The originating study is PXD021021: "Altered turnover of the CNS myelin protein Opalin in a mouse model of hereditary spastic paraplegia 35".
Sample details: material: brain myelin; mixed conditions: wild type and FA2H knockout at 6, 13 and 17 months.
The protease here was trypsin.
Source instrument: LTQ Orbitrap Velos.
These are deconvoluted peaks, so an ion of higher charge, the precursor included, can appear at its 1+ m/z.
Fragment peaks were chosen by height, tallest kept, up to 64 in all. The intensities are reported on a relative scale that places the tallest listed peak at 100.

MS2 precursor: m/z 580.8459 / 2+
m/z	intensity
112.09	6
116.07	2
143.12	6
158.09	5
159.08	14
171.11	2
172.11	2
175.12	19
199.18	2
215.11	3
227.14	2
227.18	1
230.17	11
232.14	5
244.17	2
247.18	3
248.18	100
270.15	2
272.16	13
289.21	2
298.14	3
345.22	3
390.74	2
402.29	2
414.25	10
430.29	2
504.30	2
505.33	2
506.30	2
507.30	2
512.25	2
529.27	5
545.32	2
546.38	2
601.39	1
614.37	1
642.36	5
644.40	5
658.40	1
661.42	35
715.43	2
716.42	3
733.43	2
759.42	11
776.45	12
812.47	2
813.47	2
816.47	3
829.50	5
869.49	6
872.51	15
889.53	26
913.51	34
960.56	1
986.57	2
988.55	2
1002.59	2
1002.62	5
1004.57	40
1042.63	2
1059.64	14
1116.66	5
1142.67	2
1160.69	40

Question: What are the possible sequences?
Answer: SALLDEK(+229.16)R
Conf.: near certain
Next best: none found

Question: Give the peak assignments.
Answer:
112.09: imm. R-NH3
158.09: y1-NH3
159.08: b2
175.12: y1
230.17: whole tag
244.17: a3
272.16: b3
644.40: y3-NH3
661.42: y3
759.42: y4-NH3
776.45: y4
872.51: y5-NH3
889.53: y5
986.57: b7
1002.62: y6
1160.69: parent

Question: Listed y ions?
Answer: y1, y3, y4, y5 and y6.

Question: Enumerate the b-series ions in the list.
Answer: b2, b3 and b7.

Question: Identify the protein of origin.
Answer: Myosin-10 (Myh10, Q61879), residues 1725 to 1732.

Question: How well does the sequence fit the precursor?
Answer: Expected m/z 580.8455; deviation +0.7 ppm.